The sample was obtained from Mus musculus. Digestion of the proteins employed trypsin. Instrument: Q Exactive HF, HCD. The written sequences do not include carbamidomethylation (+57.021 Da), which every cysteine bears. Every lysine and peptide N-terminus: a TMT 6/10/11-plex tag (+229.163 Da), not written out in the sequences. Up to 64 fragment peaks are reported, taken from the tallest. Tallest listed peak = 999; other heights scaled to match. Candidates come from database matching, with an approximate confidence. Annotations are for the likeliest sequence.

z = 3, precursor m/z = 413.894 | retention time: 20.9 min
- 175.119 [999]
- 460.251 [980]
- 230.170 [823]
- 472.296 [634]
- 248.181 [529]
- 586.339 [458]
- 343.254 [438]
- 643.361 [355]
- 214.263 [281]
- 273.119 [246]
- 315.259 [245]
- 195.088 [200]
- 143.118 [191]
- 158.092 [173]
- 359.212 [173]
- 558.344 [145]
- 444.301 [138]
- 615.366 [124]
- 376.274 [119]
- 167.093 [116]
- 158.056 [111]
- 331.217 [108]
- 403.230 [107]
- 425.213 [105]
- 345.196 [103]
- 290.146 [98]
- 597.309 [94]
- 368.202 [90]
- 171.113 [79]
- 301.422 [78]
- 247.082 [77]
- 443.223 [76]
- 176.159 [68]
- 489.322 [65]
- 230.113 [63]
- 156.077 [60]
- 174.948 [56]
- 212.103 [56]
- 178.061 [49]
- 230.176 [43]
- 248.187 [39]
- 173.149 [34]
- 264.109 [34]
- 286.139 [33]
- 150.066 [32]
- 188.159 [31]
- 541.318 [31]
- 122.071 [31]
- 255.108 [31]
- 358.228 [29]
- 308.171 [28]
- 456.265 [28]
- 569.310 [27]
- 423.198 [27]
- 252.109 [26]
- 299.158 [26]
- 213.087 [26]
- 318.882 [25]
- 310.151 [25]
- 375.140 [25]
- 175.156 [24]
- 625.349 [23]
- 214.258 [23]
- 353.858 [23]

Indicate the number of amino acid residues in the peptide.
It has 9 residues.

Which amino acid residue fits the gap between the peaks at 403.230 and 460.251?
Between the peaks lies a gap of 57.021, matching glycine (G), for which the residue mass is 57.021.

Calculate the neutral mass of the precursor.
That works out to 1238.660 Da: (m/z − 1.00728) × 3.

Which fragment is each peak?
143.118 -> GL-CO internal, 158.092 -> y1-NH3, 167.093 -> GH-CO internal, 171.113 -> GL internal, 175.119 -> y1, 195.088 -> GH internal, 230.170 -> cleaved tag, 252.109 -> GHG internal, 273.119 -> y2-NH3, 286.139 -> GLD internal, 290.146 -> y2, 299.158 -> y5^2+, 308.171 -> HGL internal, 315.259 -> a1, 343.254 -> b1, 403.230 -> y3, 423.198 -> HGLD internal, 443.223 -> y4-NH3, 444.301 -> a2, 460.251 -> y4, 472.296 -> b2, 558.344 -> a3, 569.310 -> b3-NH3, 586.339 -> b3, 597.309 -> y5, 615.366 -> a4, 625.349 -> b4-H2O, 643.361 -> b4

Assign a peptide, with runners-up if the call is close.
* LENGHGLDR, probability 99%